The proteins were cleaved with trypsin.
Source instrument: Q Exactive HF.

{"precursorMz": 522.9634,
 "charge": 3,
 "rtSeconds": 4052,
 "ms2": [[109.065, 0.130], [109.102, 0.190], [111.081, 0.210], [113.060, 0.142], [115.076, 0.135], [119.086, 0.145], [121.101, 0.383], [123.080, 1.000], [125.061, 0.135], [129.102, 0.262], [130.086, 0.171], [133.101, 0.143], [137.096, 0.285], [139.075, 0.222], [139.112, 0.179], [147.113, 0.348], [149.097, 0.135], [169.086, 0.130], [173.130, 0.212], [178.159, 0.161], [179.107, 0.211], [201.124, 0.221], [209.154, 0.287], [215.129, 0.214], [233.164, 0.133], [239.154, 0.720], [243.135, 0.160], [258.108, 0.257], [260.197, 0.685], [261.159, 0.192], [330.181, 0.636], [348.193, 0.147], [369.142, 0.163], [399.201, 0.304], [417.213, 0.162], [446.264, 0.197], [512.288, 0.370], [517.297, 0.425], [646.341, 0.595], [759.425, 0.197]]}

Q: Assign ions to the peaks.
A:
147.113  y1 +K
260.197  y2 +L
446.264  y4 +AD
517.297  y5 +A
646.341  y6 +E
759.425  y7 +L
348.193  b3 +FSI
129.102  y1-H2O
130.086  y1-NH3
179.107  y3-H2O²⁺
330.181  b3-H2O
258.108  int(AAD)

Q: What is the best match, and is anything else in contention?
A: FSIFLSLLEAADLK
Probability: 0.99

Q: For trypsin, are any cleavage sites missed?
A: No, none.

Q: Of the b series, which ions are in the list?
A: b3.

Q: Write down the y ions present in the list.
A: y1, y2, y4, y5, y6 and y7.